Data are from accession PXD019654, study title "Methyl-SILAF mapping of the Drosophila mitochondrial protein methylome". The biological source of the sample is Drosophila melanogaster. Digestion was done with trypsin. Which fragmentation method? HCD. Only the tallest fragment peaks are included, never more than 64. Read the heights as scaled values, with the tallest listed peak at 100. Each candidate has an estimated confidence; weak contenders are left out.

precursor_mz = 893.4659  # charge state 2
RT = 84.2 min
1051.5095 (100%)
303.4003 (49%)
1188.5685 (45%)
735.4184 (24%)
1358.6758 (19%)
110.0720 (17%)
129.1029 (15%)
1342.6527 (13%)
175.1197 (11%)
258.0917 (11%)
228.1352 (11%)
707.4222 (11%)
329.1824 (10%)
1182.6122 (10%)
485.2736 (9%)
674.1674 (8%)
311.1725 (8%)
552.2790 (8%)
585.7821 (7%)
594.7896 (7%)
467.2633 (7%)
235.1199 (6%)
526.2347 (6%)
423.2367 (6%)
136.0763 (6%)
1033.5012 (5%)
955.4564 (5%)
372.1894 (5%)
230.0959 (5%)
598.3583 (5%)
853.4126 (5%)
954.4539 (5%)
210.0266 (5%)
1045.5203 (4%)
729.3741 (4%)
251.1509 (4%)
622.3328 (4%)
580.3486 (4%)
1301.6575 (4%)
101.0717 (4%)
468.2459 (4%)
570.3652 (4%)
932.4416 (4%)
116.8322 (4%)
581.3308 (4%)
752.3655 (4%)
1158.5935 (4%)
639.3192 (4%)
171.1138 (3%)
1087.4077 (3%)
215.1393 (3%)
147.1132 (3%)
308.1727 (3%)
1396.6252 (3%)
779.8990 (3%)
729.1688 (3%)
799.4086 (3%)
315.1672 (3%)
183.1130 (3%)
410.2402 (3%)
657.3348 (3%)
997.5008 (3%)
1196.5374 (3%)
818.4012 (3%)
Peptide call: INTVGIHPTTAEEFTR
Assignment confidence: near certain
Next best: none in contention
Modified residues: none
Molecular formula: C78H124N22O26
Intensity explained: 67%
Measured neutral mass: 1784.917 Da
Stretches of unproven order: I1-N2, A11-E12, F14-T15
Assignments:
m/z 110.0720: imm H
m/z 171.1138: internal GI
m/z 175.1197: y1
m/z 228.1352: b2
m/z 235.1199: internal HP
m/z 251.1509: internal IH
m/z 308.1727: internal GIH
m/z 311.1725: b3-H2O
m/z 315.1672: internal NTV
m/z 329.1824: b3
m/z 372.1894: internal NTVG
m/z 410.2402: b4-H2O
m/z 423.2367: y3
m/z 467.2633: b9(2+)
m/z 468.2459: b5-NH3
m/z 485.2736: b5
m/z 552.2790: y4
m/z 570.3652: a6
m/z 580.3486: b6-H2O
m/z 581.3308: b6-NH3
m/z 585.7821: y10-H2O(2+)
m/z 594.7896: y10(2+)
m/z 598.3583: b6
m/z 707.4222: a7
m/z 729.3741: y13(2+)
m/z 735.4184: b7
m/z 752.3655: y6
m/z 779.8990: y14(2+)
m/z 853.4126: y7
m/z 954.4539: y8
m/z 955.4564: y8 13C
m/z 1033.5012: y9-H2O
m/z 1051.5095: y9
m/z 1188.5685: y10
m/z 1301.6575: y11
m/z 1358.6758: y12